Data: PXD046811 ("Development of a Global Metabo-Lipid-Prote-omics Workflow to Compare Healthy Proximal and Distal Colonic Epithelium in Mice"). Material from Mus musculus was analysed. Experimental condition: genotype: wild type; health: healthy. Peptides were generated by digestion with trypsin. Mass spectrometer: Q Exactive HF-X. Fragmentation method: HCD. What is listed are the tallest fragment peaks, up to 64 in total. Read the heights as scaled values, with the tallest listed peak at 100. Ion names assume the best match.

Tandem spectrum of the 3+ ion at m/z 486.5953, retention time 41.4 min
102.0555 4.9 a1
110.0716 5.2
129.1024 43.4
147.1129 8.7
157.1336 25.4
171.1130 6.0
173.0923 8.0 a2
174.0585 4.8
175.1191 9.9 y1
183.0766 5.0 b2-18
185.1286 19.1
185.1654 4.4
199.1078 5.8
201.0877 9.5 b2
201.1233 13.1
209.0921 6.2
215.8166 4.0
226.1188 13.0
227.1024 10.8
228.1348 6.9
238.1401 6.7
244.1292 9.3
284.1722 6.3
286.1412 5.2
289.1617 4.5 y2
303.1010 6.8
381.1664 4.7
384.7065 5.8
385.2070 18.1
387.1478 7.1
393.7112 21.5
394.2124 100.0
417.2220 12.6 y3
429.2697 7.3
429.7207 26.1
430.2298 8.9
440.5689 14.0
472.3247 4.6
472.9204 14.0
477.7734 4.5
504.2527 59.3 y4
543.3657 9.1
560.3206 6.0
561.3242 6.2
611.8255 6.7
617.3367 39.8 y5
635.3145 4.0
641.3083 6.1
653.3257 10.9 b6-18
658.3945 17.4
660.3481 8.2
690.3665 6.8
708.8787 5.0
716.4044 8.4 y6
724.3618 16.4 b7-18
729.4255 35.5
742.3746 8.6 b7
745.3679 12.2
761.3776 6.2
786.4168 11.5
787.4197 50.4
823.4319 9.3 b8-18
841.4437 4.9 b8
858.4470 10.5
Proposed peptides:
* EAQDKVAVLSQNR - firm, 99%
Chemical formula: C60H104N20O22
Mass error: +0.5 ppm
Bond coverage: 7 of 12
Measured neutral mass: 1456.764 Da
Residues whose order the peaks leave open: E1-A2, Q3-A7